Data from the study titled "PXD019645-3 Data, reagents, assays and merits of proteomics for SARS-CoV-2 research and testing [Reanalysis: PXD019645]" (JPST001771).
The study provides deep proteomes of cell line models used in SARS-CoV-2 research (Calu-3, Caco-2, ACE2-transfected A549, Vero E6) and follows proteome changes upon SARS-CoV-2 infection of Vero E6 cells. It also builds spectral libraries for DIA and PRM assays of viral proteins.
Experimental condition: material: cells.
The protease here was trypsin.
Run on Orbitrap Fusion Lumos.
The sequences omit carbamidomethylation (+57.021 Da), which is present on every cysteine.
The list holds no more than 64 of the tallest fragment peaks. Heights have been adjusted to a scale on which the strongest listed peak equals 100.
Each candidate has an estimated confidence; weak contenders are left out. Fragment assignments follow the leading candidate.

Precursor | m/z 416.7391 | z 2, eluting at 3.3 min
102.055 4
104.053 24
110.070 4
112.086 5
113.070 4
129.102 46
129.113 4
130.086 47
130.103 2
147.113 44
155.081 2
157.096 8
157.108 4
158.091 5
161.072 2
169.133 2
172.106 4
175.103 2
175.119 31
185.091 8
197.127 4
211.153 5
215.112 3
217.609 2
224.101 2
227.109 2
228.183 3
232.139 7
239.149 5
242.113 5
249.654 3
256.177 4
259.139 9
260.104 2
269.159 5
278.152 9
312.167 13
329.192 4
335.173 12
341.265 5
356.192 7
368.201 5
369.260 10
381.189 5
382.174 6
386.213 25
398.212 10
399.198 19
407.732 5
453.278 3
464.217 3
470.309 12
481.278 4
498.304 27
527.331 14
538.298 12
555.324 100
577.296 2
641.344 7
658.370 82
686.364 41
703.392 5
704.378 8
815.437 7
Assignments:
102.055  E immonium
104.053  M immonium
112.086  R-NH3 immonium
129.102  y1-H2O
129.113  a1
130.086  y1-NH3
147.113  y1
224.101  y4-NH3^2+
228.183  a2
239.149  b2-NH3
249.654  b4^2+
256.177  b2
269.159  b5-H2O^2+
278.152  y2
335.173  y3
341.265  a3
369.260  b3
407.732  parent-H2O^2+
464.217  y4
470.309  a4
481.278  b4-NH3
498.304  b4
527.331  a5
538.298  b5-NH3
555.324  b5
577.296  y5
658.370  a6
686.364  b6
Rank 1: RVLEGMK
Probability: 99%
PTMs: none | Elemental formula: C35H65N11O10S | Calculated mass: 831.4637 Da | Mass error: -0.0 ppm | Explained intensity: 69% | Cleavages seen: 5 of 6 | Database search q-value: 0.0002 | Precursor neutral mass: 831.464 Da | Residues whose order the peaks leave open: R1-V2